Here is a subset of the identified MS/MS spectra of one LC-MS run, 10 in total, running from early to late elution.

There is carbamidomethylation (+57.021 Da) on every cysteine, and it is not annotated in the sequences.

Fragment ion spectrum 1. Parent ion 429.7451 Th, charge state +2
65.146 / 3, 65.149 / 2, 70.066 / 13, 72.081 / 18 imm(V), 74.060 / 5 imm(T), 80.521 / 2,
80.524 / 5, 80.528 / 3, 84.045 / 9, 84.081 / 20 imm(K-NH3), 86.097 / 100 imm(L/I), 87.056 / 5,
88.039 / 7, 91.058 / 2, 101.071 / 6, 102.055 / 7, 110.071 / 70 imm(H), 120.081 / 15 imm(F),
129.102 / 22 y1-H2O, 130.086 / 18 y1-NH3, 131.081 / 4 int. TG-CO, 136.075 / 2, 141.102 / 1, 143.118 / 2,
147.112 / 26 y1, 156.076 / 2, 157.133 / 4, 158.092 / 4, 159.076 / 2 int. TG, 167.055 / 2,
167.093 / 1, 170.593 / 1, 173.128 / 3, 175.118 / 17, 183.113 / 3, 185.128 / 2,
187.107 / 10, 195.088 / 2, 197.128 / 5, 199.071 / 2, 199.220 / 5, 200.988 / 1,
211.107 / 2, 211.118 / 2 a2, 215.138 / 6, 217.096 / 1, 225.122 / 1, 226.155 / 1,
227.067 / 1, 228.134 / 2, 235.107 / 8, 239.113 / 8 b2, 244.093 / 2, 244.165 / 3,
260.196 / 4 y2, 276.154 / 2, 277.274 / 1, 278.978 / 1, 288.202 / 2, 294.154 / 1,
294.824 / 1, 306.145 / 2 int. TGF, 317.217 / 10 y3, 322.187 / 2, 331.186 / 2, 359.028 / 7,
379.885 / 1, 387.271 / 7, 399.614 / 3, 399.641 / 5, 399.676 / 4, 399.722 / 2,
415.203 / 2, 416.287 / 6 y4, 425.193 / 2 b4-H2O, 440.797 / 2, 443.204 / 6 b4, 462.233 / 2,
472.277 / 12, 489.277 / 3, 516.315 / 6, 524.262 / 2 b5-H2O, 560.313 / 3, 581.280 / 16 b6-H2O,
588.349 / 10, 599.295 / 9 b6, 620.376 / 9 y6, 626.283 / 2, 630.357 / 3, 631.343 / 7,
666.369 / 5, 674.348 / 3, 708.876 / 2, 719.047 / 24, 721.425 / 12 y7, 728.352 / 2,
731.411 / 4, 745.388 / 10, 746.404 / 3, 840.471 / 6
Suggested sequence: HTGFVGLK
Reliability: firm, 99%
Chemical formula: C40H63N11O10; Neutral mass: 857.476 Da; Stretches of unproven order: G3-F4

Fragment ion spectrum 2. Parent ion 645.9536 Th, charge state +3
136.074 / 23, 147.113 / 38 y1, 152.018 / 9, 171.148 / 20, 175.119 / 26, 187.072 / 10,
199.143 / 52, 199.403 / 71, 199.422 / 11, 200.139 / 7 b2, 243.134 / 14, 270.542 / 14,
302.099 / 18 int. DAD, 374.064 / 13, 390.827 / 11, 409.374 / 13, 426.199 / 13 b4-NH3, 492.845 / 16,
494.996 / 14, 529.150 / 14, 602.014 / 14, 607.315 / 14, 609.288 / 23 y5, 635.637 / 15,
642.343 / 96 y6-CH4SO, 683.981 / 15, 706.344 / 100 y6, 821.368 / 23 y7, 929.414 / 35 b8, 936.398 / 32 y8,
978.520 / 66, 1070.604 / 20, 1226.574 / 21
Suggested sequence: AKQDELEDADDPDM[+15.9949]LSK
Reliability: good, 90%
Chemical formula: C78H126N20O35S; Neutral mass: 1934.839 Da; Stretches of unproven order: A1-K2, Q3-D8, D13-S16

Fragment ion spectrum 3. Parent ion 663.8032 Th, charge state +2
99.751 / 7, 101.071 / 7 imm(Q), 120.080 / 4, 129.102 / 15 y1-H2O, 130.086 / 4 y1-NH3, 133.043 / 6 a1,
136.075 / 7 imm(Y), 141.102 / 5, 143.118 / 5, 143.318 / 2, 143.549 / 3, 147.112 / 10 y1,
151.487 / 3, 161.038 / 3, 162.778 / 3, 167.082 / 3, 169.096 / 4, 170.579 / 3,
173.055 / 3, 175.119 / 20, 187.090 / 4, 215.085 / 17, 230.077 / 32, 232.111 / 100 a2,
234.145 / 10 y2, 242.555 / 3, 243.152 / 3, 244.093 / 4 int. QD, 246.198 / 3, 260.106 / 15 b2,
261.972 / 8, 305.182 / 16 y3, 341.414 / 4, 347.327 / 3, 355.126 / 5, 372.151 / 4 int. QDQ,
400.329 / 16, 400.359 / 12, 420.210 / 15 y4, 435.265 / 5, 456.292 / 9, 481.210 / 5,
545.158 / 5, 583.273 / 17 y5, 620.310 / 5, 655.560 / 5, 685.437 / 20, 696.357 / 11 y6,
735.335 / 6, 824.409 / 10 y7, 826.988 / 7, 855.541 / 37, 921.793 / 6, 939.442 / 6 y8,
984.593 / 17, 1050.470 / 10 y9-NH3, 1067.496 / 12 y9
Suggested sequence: CVQDQIYDASK
Reliability: firm, 99%
Chemical formula: C55H87N15O21S; Neutral mass: 1325.592 Da; Stretches of unproven order: C1-V2

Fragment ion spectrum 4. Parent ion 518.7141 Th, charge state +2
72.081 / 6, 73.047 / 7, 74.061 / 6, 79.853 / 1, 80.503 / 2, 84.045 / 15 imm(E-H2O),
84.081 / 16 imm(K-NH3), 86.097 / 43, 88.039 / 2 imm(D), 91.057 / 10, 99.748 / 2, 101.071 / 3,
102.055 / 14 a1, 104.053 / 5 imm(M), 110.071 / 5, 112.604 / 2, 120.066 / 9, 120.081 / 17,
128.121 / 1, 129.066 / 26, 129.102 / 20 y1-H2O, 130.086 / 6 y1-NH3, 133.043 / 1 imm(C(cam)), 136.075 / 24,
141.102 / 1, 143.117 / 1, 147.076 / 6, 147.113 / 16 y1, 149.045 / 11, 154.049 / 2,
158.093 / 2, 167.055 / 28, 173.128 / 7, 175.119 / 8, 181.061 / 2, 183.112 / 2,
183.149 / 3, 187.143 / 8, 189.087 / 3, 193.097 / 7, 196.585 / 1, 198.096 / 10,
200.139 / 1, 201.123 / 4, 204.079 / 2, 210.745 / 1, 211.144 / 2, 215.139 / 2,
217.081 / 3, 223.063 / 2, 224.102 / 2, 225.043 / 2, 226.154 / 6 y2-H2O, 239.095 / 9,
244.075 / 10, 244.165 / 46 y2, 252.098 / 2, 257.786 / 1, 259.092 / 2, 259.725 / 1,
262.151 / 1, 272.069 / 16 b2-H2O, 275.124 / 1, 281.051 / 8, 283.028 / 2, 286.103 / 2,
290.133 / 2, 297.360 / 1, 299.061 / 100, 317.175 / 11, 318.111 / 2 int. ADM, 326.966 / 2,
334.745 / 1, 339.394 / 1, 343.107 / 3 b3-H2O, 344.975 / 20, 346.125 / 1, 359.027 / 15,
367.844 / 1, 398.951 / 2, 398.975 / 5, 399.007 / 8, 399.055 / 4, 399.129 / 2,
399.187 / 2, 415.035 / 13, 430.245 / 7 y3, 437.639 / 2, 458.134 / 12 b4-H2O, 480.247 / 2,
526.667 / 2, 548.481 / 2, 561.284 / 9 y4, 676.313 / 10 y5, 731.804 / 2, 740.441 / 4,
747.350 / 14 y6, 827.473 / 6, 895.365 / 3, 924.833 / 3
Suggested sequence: ECADMWPK
Reliability: firm, 99%
Chemical formula: C44H65N11O14S2; Neutral mass: 1035.414 Da; Stretches of unproven order: E1-C2

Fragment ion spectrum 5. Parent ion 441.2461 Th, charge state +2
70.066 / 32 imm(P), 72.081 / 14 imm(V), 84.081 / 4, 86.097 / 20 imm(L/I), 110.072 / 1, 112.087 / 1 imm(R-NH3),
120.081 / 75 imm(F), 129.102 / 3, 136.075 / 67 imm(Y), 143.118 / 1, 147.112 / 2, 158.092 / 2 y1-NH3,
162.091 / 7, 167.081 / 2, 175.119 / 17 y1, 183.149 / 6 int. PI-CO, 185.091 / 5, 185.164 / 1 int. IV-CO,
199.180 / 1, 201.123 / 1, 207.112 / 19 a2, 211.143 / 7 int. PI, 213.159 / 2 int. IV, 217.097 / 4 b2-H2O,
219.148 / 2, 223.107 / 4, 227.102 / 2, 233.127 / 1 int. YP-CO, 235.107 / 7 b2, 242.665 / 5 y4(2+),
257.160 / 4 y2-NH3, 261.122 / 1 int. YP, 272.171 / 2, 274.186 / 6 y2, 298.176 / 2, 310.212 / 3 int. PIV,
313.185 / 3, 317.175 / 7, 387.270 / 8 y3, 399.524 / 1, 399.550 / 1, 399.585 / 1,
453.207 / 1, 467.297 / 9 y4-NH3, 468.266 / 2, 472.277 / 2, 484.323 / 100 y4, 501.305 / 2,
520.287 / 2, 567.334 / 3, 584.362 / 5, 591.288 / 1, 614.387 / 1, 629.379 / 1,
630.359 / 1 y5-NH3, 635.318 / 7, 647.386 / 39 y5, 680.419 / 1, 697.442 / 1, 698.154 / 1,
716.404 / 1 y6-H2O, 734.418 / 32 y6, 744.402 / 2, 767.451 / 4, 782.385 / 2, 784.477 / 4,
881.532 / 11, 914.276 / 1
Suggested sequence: FSYPIVR
Reliability: firm, 99%
Chemical formula: C43H64N10O10; Neutral mass: 880.478 Da; Stretches of unproven order: none

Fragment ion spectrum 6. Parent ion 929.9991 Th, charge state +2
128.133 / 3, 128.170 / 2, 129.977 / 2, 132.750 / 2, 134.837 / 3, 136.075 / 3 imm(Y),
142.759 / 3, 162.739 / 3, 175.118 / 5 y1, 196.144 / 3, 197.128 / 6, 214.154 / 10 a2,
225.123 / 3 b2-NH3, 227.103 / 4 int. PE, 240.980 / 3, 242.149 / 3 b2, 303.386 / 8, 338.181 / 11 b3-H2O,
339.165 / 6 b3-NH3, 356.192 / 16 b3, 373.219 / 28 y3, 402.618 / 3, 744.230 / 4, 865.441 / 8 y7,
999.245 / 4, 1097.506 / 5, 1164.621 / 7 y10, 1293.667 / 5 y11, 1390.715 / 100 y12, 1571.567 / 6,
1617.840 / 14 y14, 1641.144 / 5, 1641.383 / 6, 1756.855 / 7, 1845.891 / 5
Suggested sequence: QINLPESVLLTYDPTR
Reliability: firm, 99%
Chemical formula: C83H135N21O27; Neutral mass: 1857.984 Da; Stretches of unproven order: Q1-I2, S7-L9, L10-D13, P14-T15

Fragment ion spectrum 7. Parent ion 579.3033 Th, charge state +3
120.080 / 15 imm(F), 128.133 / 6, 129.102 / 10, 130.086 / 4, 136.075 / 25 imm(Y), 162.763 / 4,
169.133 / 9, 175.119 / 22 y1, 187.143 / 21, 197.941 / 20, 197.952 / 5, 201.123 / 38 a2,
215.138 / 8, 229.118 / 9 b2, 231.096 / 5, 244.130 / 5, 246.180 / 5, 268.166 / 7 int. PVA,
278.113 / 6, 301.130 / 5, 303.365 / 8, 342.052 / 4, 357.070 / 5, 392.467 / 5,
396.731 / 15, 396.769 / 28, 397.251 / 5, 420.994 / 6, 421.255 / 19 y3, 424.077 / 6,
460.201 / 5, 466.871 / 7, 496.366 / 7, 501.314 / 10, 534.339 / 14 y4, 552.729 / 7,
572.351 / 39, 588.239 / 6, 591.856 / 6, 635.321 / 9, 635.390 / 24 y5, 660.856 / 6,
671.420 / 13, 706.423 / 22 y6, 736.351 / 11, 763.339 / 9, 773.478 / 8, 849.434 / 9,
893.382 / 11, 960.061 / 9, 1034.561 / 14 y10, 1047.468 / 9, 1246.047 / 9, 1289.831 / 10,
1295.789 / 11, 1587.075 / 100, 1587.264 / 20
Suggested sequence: DIYNPVAGAEATIVFR
Reliability: good, 90%
Chemical formula: C79H122N20O24; Neutral mass: 1734.888 Da; Stretches of unproven order: D1-I2, Y3-V6, A7-E10, V14-F15
Probable co-eluting peptide: HYYLADEATVAAAIAR/3 at m/z 578.96, with 301.130 -> b2, 501.314 -> y5, 572.351 -> y6, 671.420 -> y7, 763.339 -> b6

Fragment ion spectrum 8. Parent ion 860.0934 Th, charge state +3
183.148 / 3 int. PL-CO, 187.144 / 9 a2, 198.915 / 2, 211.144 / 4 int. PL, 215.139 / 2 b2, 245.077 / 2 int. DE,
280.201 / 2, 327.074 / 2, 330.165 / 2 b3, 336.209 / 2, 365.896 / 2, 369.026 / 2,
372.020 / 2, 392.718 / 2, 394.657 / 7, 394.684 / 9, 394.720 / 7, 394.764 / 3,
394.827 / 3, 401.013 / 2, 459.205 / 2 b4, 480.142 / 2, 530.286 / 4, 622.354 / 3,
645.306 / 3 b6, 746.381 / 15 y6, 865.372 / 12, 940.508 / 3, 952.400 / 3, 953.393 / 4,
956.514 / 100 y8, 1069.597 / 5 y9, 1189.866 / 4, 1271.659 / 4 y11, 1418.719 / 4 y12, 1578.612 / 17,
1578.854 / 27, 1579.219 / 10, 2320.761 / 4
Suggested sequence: TLDEVSPLM[+15.9949]SAFSDIPINTNIER
Reliability: good, 90%
Chemical formula: C111H180N28O40S; Neutral mass: 2577.258 Da; Stretches of unproven order: T1-L2, V5-S6, P7-A11, S13-D14, P16-I17, N18-R23

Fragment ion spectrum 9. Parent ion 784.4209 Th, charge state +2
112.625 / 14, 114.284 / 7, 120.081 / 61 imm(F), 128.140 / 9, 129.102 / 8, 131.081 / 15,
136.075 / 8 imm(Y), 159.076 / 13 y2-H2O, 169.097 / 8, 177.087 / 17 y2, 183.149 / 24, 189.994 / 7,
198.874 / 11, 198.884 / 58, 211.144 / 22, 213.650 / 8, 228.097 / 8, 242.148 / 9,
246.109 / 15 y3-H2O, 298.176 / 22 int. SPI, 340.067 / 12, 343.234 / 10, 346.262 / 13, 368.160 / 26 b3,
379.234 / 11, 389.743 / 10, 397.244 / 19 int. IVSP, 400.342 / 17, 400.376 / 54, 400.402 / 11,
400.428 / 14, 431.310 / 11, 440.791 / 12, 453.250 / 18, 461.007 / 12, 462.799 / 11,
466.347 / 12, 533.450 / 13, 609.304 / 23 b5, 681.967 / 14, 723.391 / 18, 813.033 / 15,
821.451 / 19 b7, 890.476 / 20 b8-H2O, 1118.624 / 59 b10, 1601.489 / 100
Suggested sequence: YGFIQIVSPIVSSAS
Reliability: good, 90%
Chemical formula: C73H114N16O22; Neutral mass: 1566.827 Da; Stretches of unproven order: Y1-F3, I4-Q5, I6-V7, S8-I10, V11-S13, A14-S15

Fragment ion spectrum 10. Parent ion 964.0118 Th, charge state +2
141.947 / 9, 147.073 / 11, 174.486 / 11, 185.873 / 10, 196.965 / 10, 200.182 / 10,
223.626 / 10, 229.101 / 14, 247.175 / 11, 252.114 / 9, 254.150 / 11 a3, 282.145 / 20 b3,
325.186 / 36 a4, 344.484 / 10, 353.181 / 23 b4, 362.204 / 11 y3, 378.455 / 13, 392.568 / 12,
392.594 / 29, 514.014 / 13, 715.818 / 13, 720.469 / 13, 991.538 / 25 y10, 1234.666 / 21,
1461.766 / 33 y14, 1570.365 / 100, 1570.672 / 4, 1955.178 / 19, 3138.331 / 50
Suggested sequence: [-17.0265]-QLGALPMLEAATSVSLSQK
Reliability: good, 90%
Chemical formula: C84H143N21O28S; Neutral mass: 1926.009 Da; Stretches of unproven order: Q1-G3, P6-E9, A10-L16, S17-K19

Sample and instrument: This one is from Schistosoma mansoni. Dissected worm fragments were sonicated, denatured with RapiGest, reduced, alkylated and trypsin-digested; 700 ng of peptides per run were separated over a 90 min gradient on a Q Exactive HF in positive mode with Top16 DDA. Sample conditions: material: esophageal fragment of adult worm; time: adult, 45 days after mouse infection. The proteins were cleaved with trypsin. MS/MS acquired on Q Exactive HF.